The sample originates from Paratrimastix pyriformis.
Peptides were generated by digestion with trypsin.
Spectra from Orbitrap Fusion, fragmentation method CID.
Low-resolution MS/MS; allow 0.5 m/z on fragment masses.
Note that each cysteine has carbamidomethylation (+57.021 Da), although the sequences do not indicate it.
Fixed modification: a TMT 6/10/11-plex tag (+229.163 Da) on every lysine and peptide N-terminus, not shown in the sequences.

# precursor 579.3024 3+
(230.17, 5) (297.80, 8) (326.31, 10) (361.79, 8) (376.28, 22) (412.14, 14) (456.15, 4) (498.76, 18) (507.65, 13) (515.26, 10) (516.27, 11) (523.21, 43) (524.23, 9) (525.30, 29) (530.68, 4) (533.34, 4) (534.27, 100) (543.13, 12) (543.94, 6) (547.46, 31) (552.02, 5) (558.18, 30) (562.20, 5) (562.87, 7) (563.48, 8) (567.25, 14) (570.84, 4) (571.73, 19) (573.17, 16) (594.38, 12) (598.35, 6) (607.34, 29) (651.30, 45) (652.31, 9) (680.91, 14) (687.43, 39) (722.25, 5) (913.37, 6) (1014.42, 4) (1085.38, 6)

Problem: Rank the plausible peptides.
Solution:
  AADEAPETAGAM[+15.9949]K	0.99

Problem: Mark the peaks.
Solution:
297.80 → y_3 2+
326.31 → y_4 2+
361.79 → y_5 2+
376.28 → y_1
412.14 → y_6 2+
498.76 → b_8-H2O 2+
507.65 → b_8 2+
516.27 → y_8-H2O 2+
523.21 → y_2
524.23 → y_2 isotope
525.30 → y_8 2+
534.27 → b_9-H2O 2+
543.13 → b_9 2+
552.02 → y_9-H2O 2+
562.87 → b_10-H2O 2+
571.73 → b_10 2+
594.38 → y_3
607.34 → b_11 2+
651.30 → y_4
652.31 → y_4 isotope
680.91 → b_12 2+
687.43 → b_5
722.25 → y_5
913.37 → b_7
1014.42 → b_8
1085.38 → b_9

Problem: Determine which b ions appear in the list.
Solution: b5, b7, b8, b9, b10, b11 and b12.

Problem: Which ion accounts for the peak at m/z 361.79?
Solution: Peak at m/z 361.79, assigned y_5 2+: the last 5 residues (AGAMK), charge 2+.